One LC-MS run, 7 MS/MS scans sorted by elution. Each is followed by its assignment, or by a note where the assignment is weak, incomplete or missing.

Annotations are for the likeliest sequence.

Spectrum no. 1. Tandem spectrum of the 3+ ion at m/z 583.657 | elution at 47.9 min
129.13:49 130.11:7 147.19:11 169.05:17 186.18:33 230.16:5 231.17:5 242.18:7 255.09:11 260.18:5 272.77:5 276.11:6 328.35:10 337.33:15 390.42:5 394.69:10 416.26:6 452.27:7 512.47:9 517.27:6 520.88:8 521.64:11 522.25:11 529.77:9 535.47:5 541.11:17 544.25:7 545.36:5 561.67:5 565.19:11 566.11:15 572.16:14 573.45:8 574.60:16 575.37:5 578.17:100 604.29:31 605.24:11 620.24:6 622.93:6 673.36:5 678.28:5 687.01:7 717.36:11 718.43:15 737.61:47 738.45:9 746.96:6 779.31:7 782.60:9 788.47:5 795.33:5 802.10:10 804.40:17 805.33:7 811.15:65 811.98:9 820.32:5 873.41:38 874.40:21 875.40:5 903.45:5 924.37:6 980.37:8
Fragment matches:
147.19: y1+
276.11: y2+
804.40: y6+
718.43: y11++
782.60: y12++
522.25: y12+++
811.15: y13++
541.11: y13+++
186.18: b2+
574.60: b5+
529.77: b9++
737.61: b12++
129.13: y1-H2O+
673.36: y5-H2O+
169.05: b2-NH3+
520.88: b9-H2O++
802.10: b13++ or y13-H2O++
805.33: y6+ iso1
What it could be:
  KGQFIEELITKWQ[+0.9840]K, high, 98%
Explained intensity: 41% | Measured neutral mass: 1747.949 Da

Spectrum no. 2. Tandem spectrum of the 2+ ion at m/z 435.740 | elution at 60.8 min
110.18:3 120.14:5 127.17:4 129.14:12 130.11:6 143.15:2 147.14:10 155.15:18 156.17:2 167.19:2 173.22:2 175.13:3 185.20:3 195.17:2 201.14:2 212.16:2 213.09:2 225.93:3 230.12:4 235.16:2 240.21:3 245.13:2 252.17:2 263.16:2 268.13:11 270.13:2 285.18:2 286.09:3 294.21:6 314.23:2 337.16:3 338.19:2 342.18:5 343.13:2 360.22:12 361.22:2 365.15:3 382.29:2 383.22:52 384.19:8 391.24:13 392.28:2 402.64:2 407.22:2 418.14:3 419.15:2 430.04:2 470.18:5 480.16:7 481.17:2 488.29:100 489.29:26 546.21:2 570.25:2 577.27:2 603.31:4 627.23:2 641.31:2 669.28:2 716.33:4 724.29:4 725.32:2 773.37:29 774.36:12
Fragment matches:
147.14: y1+
294.21: y2+
391.24: y3+
488.29: y4+
603.31: y5+
716.33: y6+
773.37: y7+
155.15: b2+
268.13: b3+
383.22: b4+
480.16: b5+
577.27: b6+
724.29: b7+
129.14: y1-H2O+
365.15: b4-H2O+
127.17: a2+
240.21: a3+
120.14: F immonium
384.19: b4+ iso1
392.28: y3+ iso1
481.17: b5+ iso1
489.29: y4+ iso1
725.32: b7+ iso1
774.36: y7+ iso1
What it could be:
  PGLDPPFK, high, 99%
Explained intensity: 76% | Measured neutral mass: 869.465 Da

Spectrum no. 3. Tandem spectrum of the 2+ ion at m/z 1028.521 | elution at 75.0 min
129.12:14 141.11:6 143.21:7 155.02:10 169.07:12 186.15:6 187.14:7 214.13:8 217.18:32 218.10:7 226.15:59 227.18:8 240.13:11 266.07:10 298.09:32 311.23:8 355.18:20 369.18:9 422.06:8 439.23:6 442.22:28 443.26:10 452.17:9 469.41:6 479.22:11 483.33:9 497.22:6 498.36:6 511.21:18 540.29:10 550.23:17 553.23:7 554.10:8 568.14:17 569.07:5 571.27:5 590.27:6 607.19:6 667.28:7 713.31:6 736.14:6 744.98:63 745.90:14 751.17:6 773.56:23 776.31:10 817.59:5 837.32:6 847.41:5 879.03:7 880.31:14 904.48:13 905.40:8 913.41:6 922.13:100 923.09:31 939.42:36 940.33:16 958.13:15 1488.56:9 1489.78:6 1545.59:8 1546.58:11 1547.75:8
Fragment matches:
217.18: y2+
442.22: y4+
571.27: y5+
713.31: y7+
939.42: y9+
1488.56: y15+
744.98: y15++
773.56: y16++
922.13: y19++
143.21: b2+
214.13: b3+
311.23: b4+
511.21: b6+
568.14: b7+
553.23: y5-H2O+
550.23: b7-H2O+
186.15: a3+
483.33: a6+
540.29: a7+
443.26: y4+ iso1
569.07: b7+ iso1
940.33: y9+ iso1
What it could be:
  AAAPAEGPPGGIQPEAAEPKPT, fairly high, 90%
Explained intensity: 49% | Measured neutral mass: 2055.027 Da

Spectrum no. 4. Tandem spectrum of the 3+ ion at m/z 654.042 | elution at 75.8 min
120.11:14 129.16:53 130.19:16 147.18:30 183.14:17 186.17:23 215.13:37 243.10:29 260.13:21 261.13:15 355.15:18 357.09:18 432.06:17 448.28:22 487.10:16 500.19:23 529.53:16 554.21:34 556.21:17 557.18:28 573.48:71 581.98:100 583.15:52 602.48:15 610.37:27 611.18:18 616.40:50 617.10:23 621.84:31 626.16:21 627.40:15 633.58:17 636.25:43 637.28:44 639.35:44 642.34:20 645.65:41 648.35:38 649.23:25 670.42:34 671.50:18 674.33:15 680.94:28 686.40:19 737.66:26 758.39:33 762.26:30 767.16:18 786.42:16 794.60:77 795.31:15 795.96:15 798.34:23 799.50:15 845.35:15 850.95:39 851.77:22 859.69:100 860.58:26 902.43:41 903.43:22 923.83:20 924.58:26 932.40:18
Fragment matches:
147.18: y1+
260.13: y2+
487.10: y4+
758.39: y7+
845.35: y8+
902.43: y9+
581.98: y11++
767.16: y14++
859.69: y15++
573.48: y15+++
923.83: y16++
616.40: y16+++
243.10: b2+
557.18: b4+
670.42: b5+
798.34: b6+
680.94: b12++
737.66: b13++
794.60: b14++
850.95: b15++
355.15: y3-H2O+
215.13: a2+
642.34: a5+
645.65: b11++ or y12++
648.35: p-H2O+++
799.50: b6+ iso1
903.43: y9+ iso1
What it could be:
  IEK[+57.0215]ELKPYGSSAINILK, very low, 35%
  IEKELK[+57.0215]PYGSSAINILK, very low, 30%
  IEKE[+57.0215]LKPYGSSAINILK, very low, 5%
The peaks do not settle the modification site.
Measured neutral mass: 1959.104 Da

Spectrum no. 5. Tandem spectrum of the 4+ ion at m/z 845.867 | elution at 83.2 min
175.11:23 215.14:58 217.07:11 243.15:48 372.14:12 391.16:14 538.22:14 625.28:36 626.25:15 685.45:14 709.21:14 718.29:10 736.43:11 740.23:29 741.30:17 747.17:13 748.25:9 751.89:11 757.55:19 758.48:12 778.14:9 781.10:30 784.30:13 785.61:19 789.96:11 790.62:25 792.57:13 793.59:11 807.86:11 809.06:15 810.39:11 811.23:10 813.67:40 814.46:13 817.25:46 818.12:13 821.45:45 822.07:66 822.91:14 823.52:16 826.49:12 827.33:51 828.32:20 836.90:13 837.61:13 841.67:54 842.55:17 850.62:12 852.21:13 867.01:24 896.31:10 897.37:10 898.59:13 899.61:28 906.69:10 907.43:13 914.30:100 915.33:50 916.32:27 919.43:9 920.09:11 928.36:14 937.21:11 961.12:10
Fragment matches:
175.11: y1+
391.16: y3+
538.22: y4+
625.28: y5+
740.23: y6+
827.33: y7+
914.30: y8+
850.62: y15++
243.15: b2+
372.14: b3+
898.59: b14++
896.31: y8-H2O+
792.57: b13-H3PO4++
215.14: a2+
821.45: p-H3PO4++++
626.25: y5+ iso1
741.30: y6+ iso1
828.32: y7+ iso1
915.33: y8+ iso1
What it could be:
  LEEEALHEYREDS[+79.9663]NDKISEVSSDSFTDR, low, 45%
  LEEEALHEYREDSNDKIS[+79.9663]EVSSDSFTDR, low, 40%
  LEEEALHEY[+79.9663]REDSNDKISEVSSDSFTDR, very low, 10%
The peaks do not settle the modification site.
Measured neutral mass: 3379.439 Da

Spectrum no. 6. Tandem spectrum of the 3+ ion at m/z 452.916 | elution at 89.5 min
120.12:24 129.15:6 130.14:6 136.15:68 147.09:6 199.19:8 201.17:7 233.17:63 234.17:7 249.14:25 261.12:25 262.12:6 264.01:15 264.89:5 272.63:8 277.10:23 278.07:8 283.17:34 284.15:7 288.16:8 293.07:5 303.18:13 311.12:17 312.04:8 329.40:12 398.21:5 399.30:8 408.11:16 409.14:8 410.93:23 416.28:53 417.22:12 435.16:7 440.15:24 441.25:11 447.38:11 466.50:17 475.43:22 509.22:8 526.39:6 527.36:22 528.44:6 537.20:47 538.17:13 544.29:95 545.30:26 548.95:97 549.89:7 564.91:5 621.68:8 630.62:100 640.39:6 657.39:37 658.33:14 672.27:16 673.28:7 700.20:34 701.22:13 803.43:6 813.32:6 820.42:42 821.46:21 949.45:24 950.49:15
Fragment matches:
147.09: y1+
303.18: y2+
416.28: y3+
544.29: y4+
272.63: y4++
657.39: y5+
329.40: y5++
820.42: y6+
410.93: y6++
949.45: y7+
475.43: y7++
548.95: y8++
630.62: y9++
261.12: b2+
408.11: b3+
537.20: b4+
700.20: b5+
813.32: b6+
399.30: y3-NH3+
640.39: y5-NH3+
803.43: y6-NH3+
233.17: a2+
509.22: a4+
120.12: F immonium
136.15: Y immonium
417.22: y3+ iso1
538.17: b4+ iso1
545.30: y4+ iso1
658.33: y5+ iso1
701.22: b5+ iso1
821.46: y6+ iso1
950.49: y7+ iso1
What it could be:
  PYFEYLQIRK, high, 99%
Explained intensity: 73% | Protein: Ankyrin repeat domain-containing protein 11 (Ankrd11, E9Q4F7) | Location: 2417-2426 | Measured neutral mass: 1355.726 Da

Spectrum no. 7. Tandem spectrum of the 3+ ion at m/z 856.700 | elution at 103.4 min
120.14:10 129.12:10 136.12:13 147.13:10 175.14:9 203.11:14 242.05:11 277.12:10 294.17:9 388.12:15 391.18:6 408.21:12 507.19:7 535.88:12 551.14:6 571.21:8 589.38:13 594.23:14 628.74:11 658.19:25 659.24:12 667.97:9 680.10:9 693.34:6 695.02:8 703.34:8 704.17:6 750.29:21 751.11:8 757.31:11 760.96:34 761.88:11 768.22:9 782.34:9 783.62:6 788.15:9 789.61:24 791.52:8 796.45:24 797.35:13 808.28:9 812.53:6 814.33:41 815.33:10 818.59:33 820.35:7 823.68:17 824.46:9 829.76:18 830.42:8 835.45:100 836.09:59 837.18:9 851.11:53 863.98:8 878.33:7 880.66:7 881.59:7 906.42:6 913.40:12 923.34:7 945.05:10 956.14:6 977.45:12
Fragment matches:
147.13: y1+
294.17: y2+
408.21: y3+
571.21: y4+
658.19: y5+
757.31: y6+
814.33: y7+
977.45: y8+
693.34: y12++
750.29: y13++
823.68: y14++
945.05: y16++
789.61: y20+++
818.59: y21+++
203.11: b2+
388.12: b4+
551.14: b5+
680.10: b6+
808.28: b7+
923.34: b8+
535.88: b9++
667.97: b11++
703.34: b12++
760.96: b13++
796.45: b14++
878.33: b15++
956.14: b17++
129.12: y1-H2O+
277.12: y2-NH3+
391.18: y3-NH3+
242.05: b3-H2O+
175.14: a2+
120.14: F immonium
136.12: Y immonium
659.24: y5+ iso1
815.33: y7+ iso1
What it could be:
  DSGQYEKDFLEADAYGVSYNM[+15.9949]K, carrying a sodium ion in place of a proton (+21.982 Da) at an undetermined site, fairly high, 90%
Measured neutral mass: 2567.078 Da

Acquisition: The enzyme used for digestion was trypsin. The peptide ions were fragmented by HCD. Fragment tolerance: 0.5 m/z.